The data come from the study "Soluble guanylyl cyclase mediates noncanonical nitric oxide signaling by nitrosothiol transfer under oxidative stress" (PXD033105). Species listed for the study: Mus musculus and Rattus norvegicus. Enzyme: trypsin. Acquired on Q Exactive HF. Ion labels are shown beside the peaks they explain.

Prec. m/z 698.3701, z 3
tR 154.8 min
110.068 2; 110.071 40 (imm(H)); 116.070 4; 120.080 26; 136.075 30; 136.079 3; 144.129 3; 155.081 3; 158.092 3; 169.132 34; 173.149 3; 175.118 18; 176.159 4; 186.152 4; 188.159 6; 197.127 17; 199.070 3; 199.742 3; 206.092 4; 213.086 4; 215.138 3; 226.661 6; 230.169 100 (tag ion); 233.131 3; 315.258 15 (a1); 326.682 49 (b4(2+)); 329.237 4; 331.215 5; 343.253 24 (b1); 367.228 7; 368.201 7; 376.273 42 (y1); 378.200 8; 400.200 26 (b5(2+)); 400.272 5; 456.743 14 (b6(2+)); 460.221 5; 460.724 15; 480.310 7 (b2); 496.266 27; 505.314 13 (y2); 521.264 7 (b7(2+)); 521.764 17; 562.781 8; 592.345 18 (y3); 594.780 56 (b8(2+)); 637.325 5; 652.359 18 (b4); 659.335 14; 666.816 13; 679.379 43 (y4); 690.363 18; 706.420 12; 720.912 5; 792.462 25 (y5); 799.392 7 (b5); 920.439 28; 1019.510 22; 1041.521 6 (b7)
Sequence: (tmt)-LHGDM(ox)LEM(ox)ILSSEK(tmt), 99%
Calculated monoisotopic mass: 2092.0950 Da
Backbone bonds with an ion: 12 of 13
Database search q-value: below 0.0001
Measured neutral mass: 2092.088 Da
Order not fixed by the main ion series: G3-D4